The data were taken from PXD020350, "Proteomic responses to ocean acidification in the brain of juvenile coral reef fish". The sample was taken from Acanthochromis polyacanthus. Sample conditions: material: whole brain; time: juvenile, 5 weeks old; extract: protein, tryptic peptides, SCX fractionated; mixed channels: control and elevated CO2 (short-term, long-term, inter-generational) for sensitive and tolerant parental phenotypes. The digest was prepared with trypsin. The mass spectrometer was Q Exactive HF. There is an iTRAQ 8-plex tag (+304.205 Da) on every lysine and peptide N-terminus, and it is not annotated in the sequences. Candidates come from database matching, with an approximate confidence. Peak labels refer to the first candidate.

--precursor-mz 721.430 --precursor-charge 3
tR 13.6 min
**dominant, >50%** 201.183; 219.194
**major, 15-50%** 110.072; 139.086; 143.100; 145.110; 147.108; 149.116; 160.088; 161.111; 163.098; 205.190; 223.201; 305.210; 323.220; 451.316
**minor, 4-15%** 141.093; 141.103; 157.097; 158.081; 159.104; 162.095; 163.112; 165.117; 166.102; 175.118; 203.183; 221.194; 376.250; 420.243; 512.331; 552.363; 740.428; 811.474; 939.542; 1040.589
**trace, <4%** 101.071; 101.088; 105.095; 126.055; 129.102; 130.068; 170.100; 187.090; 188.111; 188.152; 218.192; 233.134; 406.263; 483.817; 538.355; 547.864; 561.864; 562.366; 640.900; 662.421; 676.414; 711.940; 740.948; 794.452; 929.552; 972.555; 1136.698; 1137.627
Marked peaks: 451.316 y1+, 552.363 y2+, 740.428 y4+, 811.474 y5+, 939.542 y7+, 1040.589 y8+, 406.263 b1+, 483.817 b3++, 512.331 b4++, 561.864 b5++, 640.900 b7++, 676.414 b8++, 711.940 b9++, 794.452 y5-NH3+, 101.071 Imm-Q
Best candidate: TKQGVTGAAGMTK, probability 90%
Modifications: only the fixed ones | Formula: C72[13C]21H164N25[15N]3O27S | Calculated mass: 2161.2657 Da | Protein match: Synuclein alpha (A0A3Q1FHS4) | Residues: 22-34 | Protein's organism: Acanthochromis polyacanthus